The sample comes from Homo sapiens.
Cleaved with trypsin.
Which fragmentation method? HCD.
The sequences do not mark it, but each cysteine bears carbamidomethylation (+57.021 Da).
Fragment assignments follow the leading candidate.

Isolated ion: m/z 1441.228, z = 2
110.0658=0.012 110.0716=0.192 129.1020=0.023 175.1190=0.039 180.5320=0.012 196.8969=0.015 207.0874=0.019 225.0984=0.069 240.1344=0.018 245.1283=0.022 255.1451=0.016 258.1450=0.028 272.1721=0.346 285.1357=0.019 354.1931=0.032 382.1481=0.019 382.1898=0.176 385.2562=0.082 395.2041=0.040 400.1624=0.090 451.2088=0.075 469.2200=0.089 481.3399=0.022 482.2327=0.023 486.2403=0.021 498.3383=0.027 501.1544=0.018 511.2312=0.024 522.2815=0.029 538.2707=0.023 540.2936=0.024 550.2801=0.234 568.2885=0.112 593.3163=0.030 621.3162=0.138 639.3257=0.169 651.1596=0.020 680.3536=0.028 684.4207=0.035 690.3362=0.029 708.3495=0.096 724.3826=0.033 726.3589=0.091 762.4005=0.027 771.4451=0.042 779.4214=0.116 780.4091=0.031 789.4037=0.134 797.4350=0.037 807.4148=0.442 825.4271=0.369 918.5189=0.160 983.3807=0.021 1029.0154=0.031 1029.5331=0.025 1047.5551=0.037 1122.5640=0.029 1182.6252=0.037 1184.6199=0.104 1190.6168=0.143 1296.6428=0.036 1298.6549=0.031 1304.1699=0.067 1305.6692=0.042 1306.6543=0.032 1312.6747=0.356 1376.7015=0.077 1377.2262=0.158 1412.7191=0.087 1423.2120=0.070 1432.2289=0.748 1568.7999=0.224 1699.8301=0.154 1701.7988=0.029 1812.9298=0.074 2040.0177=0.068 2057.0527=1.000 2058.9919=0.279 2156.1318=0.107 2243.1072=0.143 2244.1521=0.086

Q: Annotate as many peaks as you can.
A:
- 110.0716: immonium H
- 175.1190: y1
- 207.0874: int HS-H2O
- 225.0984: int HS
- 240.1344: b2-H2O
- 245.1283: int PF
- 255.1451: y2-NH3
- 258.1450: b2
- 272.1721: y2
- 285.1357: int FH
- 382.1898: int PFH
- 385.2562: y3
- 469.2200: int PFHS
- 498.3383: y4
- 568.2885: int PFHSV
- 621.3162: b5-H2O
- 639.3257: b5
- 684.4207: y5
- 708.3495: b6-H2O
- 726.3589: b6
- 771.4451: y6
- 797.4350: a7
- 807.4148: b7-H2O
- 825.4271: b7
- 918.5189: y7
- 1029.0154: y17++
- 1029.5331: y8-H2O
- 1047.5551: y8
- 1182.6252: b10
- 1184.6199: y9
- 1190.6168: y20++
- 1296.6428: b11-NH3
- 1298.6549: y10
- 1304.1699: y22-NH3++
- 1305.6692: b22++
- 1312.6747: y22++
- 1376.7015: y23++
- 1412.7191: y11
- 1432.2289: parent-H2O++
- 1568.7999: y13
- 1699.8301: y14
- 1812.9298: y15
- 2040.0177: y17-NH3
- 2057.0527: y17
- 2156.1318: y18
- 2243.1072: y19

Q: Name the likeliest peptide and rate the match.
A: EKPFHSVPFLMGVNNHEFSWLIPR
Conf.: 0.99